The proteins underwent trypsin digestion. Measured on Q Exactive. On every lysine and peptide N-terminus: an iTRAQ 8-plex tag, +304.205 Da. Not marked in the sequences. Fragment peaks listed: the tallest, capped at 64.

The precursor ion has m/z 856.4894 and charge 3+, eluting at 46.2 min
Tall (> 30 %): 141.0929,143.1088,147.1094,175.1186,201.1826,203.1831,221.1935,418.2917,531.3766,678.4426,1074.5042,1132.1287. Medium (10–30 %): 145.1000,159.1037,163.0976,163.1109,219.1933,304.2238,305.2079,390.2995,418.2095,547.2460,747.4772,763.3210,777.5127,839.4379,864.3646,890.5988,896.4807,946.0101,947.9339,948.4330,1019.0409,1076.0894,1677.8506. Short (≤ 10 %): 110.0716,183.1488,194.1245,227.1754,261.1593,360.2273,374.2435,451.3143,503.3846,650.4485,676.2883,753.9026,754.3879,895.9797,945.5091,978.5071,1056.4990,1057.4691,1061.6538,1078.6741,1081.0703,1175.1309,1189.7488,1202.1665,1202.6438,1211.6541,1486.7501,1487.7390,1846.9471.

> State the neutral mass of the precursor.
2566.446 Da, the result of (m/z minus 1.00728) times 3.

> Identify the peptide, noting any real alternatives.
LIFVLGNKPLTSEENER, secure, 99%

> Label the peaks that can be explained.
[(418.2917, "b1"), (1074.5042, "y9"), (531.3766, "b2"), (678.4426, "b3"), (175.1186, "y1"), (777.5127, "b4"), (839.4379, "y12^2"), (390.2995, "a1"), (418.2095, "y3"), (547.2460, "y4"), (896.4807, "y13^2 iso1"), (1019.0409, "y15^2"), (747.4772, "b8^2"), (763.3210, "y6"), (890.5988, "b5"), (864.3646, "y7"), (946.0101, "y14^2 iso1"), (1677.8506, "y12"), (1061.6538, "b7"), (261.1593, "int(IF)"), (895.9797, "y13^2"), (650.4485, "a3"), (945.5091, "y14^2"), (753.9026, "y10^2"), (503.3846, "a2"), (676.2883, "y5"), (360.2273, "int(IFV)"), (1057.4691, "y9-NH3"), (1056.4990, "y9-H2O")]

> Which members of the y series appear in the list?
y1, y3, y4, y5, y6, y7, y9, y10, y12, y13, y14 and y15.

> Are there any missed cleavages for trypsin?
It has none.

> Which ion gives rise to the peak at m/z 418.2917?
The peak at m/z 418.2917 is b1: the first residue (L), charge 1+.

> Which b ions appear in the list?
b1, b2, b3, b4, b5, b7 and b8.